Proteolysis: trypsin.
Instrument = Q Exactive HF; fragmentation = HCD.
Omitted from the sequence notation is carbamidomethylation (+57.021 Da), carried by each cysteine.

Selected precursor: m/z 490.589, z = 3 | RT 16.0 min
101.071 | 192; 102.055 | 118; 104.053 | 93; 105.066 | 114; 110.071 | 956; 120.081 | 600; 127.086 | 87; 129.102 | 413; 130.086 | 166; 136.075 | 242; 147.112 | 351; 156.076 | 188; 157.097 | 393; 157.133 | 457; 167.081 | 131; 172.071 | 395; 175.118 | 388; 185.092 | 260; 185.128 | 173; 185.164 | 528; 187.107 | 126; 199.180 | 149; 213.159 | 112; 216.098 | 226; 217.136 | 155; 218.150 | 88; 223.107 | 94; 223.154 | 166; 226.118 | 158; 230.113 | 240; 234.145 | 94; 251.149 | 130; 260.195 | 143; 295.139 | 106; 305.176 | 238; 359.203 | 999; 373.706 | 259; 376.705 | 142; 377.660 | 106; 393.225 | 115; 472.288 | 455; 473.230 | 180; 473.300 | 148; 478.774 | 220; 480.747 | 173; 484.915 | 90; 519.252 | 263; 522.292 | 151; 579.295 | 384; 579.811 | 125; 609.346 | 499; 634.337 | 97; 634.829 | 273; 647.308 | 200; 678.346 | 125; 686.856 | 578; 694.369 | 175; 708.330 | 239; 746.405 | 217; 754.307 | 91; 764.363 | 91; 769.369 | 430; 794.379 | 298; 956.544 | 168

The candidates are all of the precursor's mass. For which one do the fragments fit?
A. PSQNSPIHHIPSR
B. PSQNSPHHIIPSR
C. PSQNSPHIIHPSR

PSQNSPIHHIPSR, candidate A. Totals of matched b and y ions: 12 for A, 8 for B and 9 for C.

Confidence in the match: very strong, 99%
Ion assignments: [(101.07, "imm(Q)"), (110.07, "imm(H)"), (157.10, "a2"), (167.08, "b2-H2O"), (175.12, "y1"), (185.09, "b2"), (216.10, "internal-SQ"), (223.15, "internal-IH-CO"), (251.15, "internal-IH"), (295.14, "b3-H2O"), (305.18, "y5²⁺"), (359.20, "y3"), (373.71, "y6²⁺"), (472.29, "y4"), (478.77, "y8²⁺"), (484.92, "parent-NH3³⁺"), (522.29, "y9²⁺"), (609.35, "y5"), (634.34, "y11-H2O²⁺"), (634.83, "y11-NH3²⁺"), (678.35, "y12-NH3²⁺"), (686.86, "y12²⁺"), (746.41, "y6"), (956.54, "y8")]